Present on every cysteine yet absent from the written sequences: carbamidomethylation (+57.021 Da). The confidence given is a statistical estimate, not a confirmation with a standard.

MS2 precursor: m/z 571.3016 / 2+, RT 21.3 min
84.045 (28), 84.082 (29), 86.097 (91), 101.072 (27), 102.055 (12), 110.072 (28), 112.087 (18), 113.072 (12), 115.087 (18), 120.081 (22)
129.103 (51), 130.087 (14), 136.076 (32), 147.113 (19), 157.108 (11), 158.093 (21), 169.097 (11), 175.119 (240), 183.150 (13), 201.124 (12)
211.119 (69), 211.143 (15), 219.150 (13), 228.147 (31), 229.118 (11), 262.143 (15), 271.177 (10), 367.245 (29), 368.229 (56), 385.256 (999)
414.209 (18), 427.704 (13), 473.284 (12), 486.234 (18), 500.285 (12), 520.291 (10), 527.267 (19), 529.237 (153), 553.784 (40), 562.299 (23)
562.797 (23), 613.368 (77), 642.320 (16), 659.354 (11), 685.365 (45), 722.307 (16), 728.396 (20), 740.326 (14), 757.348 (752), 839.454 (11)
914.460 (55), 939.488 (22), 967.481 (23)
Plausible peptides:
1. ARGEDIDPLR (prob. 99%)
Mods: none; Chemical formula: C47H80N16O17; Precursor error: -0.1 ppm; Cleavages seen: 7 of 9; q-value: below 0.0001; Order not fixed by the main ion series: A1-R2, G3-E4
Identified fragments: 84.045 (E-H2O immonium), 86.097 (L/I immonium), 102.055 (E immonium), 112.087 (R-NH3 immonium), 157.108 (y1-H2O), 158.093 (y1-NH3), 175.119 (y1), 183.150 (internal-PL-CO), 201.124 (internal-DI-CO), 211.119 (b2-NH3), 211.143 (internal-PL), 228.147 (b2), 229.118 (internal-DI), 271.177 (y2-NH3), 367.245 (y3-H2O), 368.229 (y3-NH3), 385.256 (y3), 414.209 (b4), 427.704 (b8++), 500.285 (y4), 527.267 (y9-NH3++), 529.237 (b5), 562.299 (parent-H2O++), 562.797 (parent-H2O++ iso1), 613.368 (y5), 642.320 (b6), 728.396 (y6), 740.326 (b7-NH3), 757.348 (b7), 914.460 (y8), 939.488 (a9), 967.481 (b9)

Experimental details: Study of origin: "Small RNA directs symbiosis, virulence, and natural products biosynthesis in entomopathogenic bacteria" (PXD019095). Source species: Photorhabdus laumondii. Cleaved with trypsin. Spectra from Q Exactive.